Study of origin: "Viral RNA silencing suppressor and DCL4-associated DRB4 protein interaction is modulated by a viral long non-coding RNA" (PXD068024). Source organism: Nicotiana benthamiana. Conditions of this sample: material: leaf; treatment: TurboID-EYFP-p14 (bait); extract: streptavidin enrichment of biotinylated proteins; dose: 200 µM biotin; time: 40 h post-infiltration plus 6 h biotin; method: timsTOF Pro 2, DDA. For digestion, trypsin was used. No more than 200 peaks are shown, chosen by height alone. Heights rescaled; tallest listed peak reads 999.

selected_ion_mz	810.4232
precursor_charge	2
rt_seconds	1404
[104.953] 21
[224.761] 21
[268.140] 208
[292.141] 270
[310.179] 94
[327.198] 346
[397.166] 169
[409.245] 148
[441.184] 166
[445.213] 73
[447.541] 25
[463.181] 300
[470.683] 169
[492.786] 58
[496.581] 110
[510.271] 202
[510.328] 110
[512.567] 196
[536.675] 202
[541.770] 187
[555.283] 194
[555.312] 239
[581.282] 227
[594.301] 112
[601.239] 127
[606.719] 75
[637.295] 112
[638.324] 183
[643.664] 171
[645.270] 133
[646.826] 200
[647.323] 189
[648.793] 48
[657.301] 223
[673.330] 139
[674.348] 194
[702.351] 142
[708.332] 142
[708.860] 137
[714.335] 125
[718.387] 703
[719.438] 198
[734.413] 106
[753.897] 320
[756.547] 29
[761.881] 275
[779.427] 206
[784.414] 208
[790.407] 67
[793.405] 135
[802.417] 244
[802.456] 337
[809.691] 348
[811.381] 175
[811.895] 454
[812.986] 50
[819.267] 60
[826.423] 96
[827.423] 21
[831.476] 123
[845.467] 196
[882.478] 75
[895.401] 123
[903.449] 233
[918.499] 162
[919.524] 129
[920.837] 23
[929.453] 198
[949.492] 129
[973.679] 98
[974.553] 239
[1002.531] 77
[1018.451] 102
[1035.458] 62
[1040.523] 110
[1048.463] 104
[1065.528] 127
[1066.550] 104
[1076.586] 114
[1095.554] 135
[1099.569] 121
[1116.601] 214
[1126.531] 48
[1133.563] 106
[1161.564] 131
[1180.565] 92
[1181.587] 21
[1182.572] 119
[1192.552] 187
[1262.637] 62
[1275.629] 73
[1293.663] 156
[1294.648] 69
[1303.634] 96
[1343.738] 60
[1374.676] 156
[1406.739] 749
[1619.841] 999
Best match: NVLIDM[Oxidation]SIHTAYVK, probability 0.99
Modified residues: oxidation on M6
Elemental formula: C72H118N18O22S
Theoretical neutral mass: 1618.8389 Da
Precursor error: -4.3 ppm
Bonds covered: 9 of 13
Measured neutral mass: 1618.832 Da
Annotated peaks: 1619.841 = prec+, 1406.739 = y(12)+, 718.387 = y(6)+, 327.198 = b(3)+, 555.312 = b(5)+, 638.324 = y(11)-H2O++, 918.499 = y(8)+, 1293.663 = y(11)+, 1374.676 = b(12)+, 409.245 = y(3)+, 702.351 = b(6)+, 1065.528 = y(9)+, 831.476 = y(7)+, 310.179 = b(3)-NH3+, 1180.565 = y(10)+, 1275.629 = y(11)-H2O+